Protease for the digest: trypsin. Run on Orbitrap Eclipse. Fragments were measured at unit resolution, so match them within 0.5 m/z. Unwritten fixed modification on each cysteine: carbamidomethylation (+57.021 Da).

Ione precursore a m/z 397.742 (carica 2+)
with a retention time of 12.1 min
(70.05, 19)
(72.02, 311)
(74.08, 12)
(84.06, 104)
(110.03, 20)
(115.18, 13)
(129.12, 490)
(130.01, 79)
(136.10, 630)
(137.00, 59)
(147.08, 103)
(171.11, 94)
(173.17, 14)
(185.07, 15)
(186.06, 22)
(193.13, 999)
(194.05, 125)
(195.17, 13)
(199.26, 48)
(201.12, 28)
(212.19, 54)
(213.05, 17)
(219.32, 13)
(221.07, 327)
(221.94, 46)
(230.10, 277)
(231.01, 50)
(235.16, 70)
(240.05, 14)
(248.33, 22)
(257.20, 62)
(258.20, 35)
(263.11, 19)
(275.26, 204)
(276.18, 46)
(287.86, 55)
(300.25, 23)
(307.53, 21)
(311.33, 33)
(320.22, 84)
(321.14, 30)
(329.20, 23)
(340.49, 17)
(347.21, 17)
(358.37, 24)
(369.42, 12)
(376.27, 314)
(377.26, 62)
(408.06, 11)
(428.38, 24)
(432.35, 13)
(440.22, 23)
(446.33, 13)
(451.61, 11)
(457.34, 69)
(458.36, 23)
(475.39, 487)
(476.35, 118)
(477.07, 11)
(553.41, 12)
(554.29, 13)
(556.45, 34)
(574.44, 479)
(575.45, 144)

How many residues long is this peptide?
Its length is 7 residues.

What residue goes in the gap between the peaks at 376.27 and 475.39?
gap=99.12; residue=valine (V); residue mass=99.07

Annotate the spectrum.
147.08 y1 +K
275.26 y2 +K
376.27 y3 +T
475.39 y4 +V
574.44 y5 +V
287.86 y5++
221.07 b2 +GY
320.22 b3 +V
129.12 y1-H2O
257.20 y2-H2O
358.37 y3-H2O
457.34 y4-H2O
556.45 y5-H2O
193.13 a2
72.02 immonium V
136.10 immonium Y
377.26 y3 isotope
476.35 y4 isotope
575.45 y5 isotope

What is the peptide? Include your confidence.
GYVVTKK
Match confidence: almost certain

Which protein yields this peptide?
60S ribosomal protein L36 (RPL36, A0A125YHS3), residues 11 to 17.